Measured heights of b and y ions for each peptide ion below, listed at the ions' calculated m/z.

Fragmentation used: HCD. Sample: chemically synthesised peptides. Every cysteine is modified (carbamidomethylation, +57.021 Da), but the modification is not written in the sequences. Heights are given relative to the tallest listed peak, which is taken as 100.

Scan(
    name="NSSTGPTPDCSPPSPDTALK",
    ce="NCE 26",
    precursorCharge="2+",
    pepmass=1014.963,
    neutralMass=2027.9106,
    msms=[(1639.763,15,"y16"),(1582.742,10,"y15"),(1385.564,13,"b14"),(1384.641,100,"y13"),(1172.562,11,"y11"),(1104.426,12,"b11"),(1012.531,10,"y10"),(925.499,76,"y9"),(914.425,27,"y18^2+"),(870.909,41,"y17^2+"),(820.385,52,"y16^2+"),(791.875,37,"y15^2+"),(692.824,33,"y13^2+"),(645.284,12,"b7"),(644.361,22,"y6"),(147.113,9,"y1")]
)

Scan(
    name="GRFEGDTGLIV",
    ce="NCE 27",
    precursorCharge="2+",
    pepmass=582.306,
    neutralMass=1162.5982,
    msms=[(1046.526,11,"b10"),(933.442,100,"b9"),(820.358,34,"b8"),(763.337,2,"b7"),(662.289,6,"b6"),(547.262,1,"b5"),(523.767,1,"b10^2+"),(490.241,2,"b4"),(467.225,6,"b9^2+"),(410.683,5,"b8^2+"),(231.170,17,"y2"),(118.086,4,"y1")]
)

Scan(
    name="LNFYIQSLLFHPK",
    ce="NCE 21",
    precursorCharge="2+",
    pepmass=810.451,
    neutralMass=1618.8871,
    msms=[(1392.767,19,"y11"),(1376.736,41,"b11"),(1245.699,45,"y10"),(1239.677,11,"b10"),(1092.609,11,"b9"),(1082.636,66,"y9"),(979.525,13,"b8"),(969.552,99,"y8"),(866.441,7,"b7"),(841.493,68,"y7"),(779.409,16,"b6"),(753.909,31,"y12^2+"),(696.887,100,"y11^2+"),(688.872,2,"b11^2+"),(651.350,33,"b5"),(641.377,47,"y5"),(623.353,34,"y10^2+"),(541.821,4,"y9^2+"),(538.266,53,"b4"),(528.293,38,"y4"),(485.279,2,"y8^2+"),(381.224,49,"y3"),(375.203,64,"b3"),(244.166,87,"y2"),(228.134,59,"b2"),(147.113,4,"y1")]
)

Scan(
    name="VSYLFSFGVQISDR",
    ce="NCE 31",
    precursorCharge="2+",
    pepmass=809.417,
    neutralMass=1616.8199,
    msms=[(1268.663,22,"y11"),(1155.579,83,"y10"),(1008.511,100,"y9"),(921.479,66,"y8"),(774.410,60,"y7"),(717.389,9,"y6"),(618.321,16,"y5"),(610.324,3,"b5"),(463.255,10,"b4"),(377.178,12,"y3"),(350.171,25,"b3"),(290.146,2,"y2"),(187.108,4,"b2"),(175.119,27,"y1")]
)

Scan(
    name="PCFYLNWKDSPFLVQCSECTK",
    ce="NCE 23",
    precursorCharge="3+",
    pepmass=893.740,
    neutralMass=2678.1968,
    msms=[(1767.856,3,"b14"),(1698.783,3,"y14"),(1668.788,4,"b13"),(1570.688,12,"y13"),(1555.704,4,"b12"),(1455.661,12,"y12"),(1368.629,20,"y11"),(1311.583,14,"b10"),(1291.579,22,"y20^2+"),(1271.576,11,"y10"),(1224.551,5,"b9"),(1211.564,77,"y19^2+"),(1138.030,39,"y18^2+"),(1136.514,5,"b18^2+"),(1124.507,27,"y9"),(1109.524,4,"b8"),(1071.992,4,"b17^2+"),(1056.498,31,"y17^2+"),(1028.476,5,"b16^2+"),(1011.423,75,"y8"),(999.956,38,"y16^2+"),(981.429,25,"b7"),(948.461,16,"b15^2+"),(942.935,21,"y15^2+"),(912.355,100,"y7"),(884.432,45,"b14^2+"),(849.895,18,"y14^2+"),(834.898,29,"b13^2+"),(795.349,23,"b6"),(784.296,64,"y6"),(778.356,21,"b12^2+"),(728.334,8,"y12^2+"),(704.821,9,"b11^2+"),(684.818,36,"y11^2+"),(681.307,32,"b5"),(656.295,16,"b10^2+"),(636.292,2,"y10^2+"),(624.266,23,"y5"),(612.779,20,"b9^2+"),(568.222,30,"b4"),(562.757,8,"y9^2+"),(537.234,7,"y4"),(506.215,10,"y8^2+"),(456.681,12,"y7^2+"),(408.191,15,"y3"),(405.159,37,"b3"),(258.091,89,"b2"),(248.160,10,"y2"),(147.113,7,"y1")]
)

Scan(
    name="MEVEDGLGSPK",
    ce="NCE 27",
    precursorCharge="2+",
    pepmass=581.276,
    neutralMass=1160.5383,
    msms=[(1030.505,25,"y10"),(918.387,3,"b9"),(901.463,97,"y9"),(802.394,54,"y8"),(673.352,30,"y7"),(558.325,14,"y6"),(515.756,2,"y10^2+"),(501.303,3,"y5"),(489.201,3,"b4"),(451.235,8,"y9^2+"),(388.219,9,"y4"),(360.159,17,"b3"),(331.198,7,"y3"),(261.090,100,"b2"),(244.166,14,"y2"),(147.113,8,"y1")]
)

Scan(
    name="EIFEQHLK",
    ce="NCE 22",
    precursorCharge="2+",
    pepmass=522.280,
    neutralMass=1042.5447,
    msms=[(897.446,10,"b7"),(801.425,100,"y6"),(784.362,5,"b6"),(654.357,26,"y5"),(647.304,1,"b5"),(525.314,18,"y4"),(519.245,1,"b4"),(457.758,7,"y7^2+"),(401.216,47,"y6^2+"),(397.256,10,"y3"),(390.202,4,"b3"),(327.682,1,"y5^2+"),(260.197,10,"y2"),(243.134,32,"b2"),(147.113,12,"y1")]
)